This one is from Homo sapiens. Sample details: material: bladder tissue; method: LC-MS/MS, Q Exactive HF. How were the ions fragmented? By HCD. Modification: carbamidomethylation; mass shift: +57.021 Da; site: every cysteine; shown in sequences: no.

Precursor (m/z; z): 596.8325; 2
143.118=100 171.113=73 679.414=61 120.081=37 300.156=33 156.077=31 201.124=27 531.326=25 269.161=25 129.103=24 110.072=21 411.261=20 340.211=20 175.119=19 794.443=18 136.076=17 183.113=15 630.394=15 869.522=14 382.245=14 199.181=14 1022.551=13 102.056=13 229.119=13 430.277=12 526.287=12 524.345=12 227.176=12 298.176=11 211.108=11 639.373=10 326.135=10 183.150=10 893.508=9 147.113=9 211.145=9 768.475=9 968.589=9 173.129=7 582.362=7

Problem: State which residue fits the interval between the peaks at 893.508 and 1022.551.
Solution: The spacing comes out at 129.043. That corresponds to glutamate (E), residue mass 129.043.

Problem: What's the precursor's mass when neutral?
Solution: Mass (neutral) 1191.650 Da, computed as (m/z − 1.00728) × 2.

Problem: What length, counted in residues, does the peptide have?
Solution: Residue count: 11.

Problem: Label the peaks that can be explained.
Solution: 156.077 is y1 +H, 269.161 is y2 +L, 382.245 is y3 +L, 582.362 is y5 +SL, 679.414 is y6 +P, 340.211 is y6^2, 794.443 is y7 +D, 893.508 is y8 +V, 1022.551 is y9 +E, 171.113 is b2 +AV, 300.156 is b3 +E, 143.118 is a2, 173.129 is int. SL-28, 183.113 is int. SL-18, 199.181 is int. LL-28, 201.124 is int. SL, 211.108 is int. VE-18, 227.176 is int. LL, 229.119 is int. VE, 298.176 is int. PSL, 411.261 is int. PSLL, 524.345 is int. PSLLL, 102.056 is imm E, 110.072 is imm H

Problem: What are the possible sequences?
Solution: AVEVDPSLLLH [near certain]